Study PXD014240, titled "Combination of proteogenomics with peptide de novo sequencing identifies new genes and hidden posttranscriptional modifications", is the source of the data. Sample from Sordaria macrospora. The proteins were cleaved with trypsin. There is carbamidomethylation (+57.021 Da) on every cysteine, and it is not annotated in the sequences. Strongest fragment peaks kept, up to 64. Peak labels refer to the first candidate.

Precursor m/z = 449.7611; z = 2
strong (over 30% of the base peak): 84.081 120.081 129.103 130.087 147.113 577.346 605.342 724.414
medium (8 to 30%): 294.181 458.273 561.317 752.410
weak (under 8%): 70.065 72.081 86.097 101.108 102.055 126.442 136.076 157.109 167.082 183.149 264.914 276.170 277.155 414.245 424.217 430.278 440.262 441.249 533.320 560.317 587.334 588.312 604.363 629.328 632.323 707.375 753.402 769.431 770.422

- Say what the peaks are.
  84.081 imm. K-NH3 | 86.097 imm. L/I | 101.108 imm. K | 120.081 imm. F | 129.103 y1-H2O | 130.087 y1-NH3 | 147.113 y1 | 276.170 y2-H2O | 277.155 y2-NH3 | 294.181 y2 | 430.278 a4 | 440.262 b4-H2O | 441.249 y3 | 458.273 b4 | 577.346 a5 | 587.334 b5-H2O | 588.312 b5-NH3 | 605.342 b5 | 629.328 y5 | 724.414 a6 | 752.410 b6

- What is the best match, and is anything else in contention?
  - RISTFFK (0.99)

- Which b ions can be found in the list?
  b4, b5 and b6.

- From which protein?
  Sugar phosphate phosphatase (SMACR_08203, A0A8S8ZD29), residues 115 to 121.